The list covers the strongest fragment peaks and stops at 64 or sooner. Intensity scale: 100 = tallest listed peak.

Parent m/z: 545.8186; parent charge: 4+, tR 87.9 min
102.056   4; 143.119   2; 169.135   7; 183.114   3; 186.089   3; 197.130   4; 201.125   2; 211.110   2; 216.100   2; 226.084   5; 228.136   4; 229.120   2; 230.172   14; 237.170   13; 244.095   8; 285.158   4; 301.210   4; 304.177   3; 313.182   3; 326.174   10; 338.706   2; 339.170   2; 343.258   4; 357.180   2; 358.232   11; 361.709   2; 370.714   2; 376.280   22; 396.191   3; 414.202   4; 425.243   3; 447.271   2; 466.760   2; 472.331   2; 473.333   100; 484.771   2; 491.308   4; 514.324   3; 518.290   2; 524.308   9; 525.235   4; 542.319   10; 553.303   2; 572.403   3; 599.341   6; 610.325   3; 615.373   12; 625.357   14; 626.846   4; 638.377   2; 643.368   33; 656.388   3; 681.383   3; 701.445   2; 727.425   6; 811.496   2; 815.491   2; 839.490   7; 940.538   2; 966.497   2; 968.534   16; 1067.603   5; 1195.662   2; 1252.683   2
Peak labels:
376.28 y1
473.33 y2
237.17 y2 2+
572.40 y3
701.45 y4
815.49 y5
940.54 y16 2+
301.21 b1
358.23 b2
542.32 b4
643.37 b5
839.49 b7
968.53 b8
1067.60 b9
1195.66 b10
1252.68 b11
524.31 b4-H2O
625.36 b5-H2O
514.32 a4
615.37 a5
811.50 a7
727.43 parent 3+
169.14 internal PV-CO
186.09 internal QG
197.13 internal PV
201.13 internal VE-CO
211.11 internal VE-H2O
216.10 internal NE-CO
226.08 internal NE-H2O
228.14 internal VQ
229.12 internal VE
244.10 internal NE
285.16 internal VQG
326.17 internal PVE
339.17 internal EVQ-H2O
357.18 internal EVQ
414.20 internal EVQG
425.24 internal PVEV
553.30 internal PVEVQ
610.33 internal PVEVQG
102.06 E immonium
230.17 intact tag
Peptide call: (tmt)-AGPSTPVEVQGLNEVPK(tmt)
Estimated confidence: high
PTMs: a TMT 6/10/11-plex tag on the N-terminus and a TMT 6/10/11-plex tag on K17; Elemental formula: C91[13C]8H164N22[15N]2O30; Precursor mass error: +9.1 ppm; Bond coverage: 14 of 16; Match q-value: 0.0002; Source protein: Translation initiation factor IF-2 (infB, Q24UI6); Residues: 702-718; Species: Desulfitobacterium hafniense; Neutral mass: 2179.245 Da; Order not fixed by the main ion series: P3-S4, P6-V7

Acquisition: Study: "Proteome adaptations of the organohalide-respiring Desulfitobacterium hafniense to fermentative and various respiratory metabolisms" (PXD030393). Organism(s): Desulfitobacterium hafniense DCB-2. The sample: strain: DCB-2; material: cells; extract: OFF-Gel peptide fraction; fraction: 02. Digestion enzyme: trypsin. Instrument: Orbitrap Fusion Lumos (fragmentation by HCD).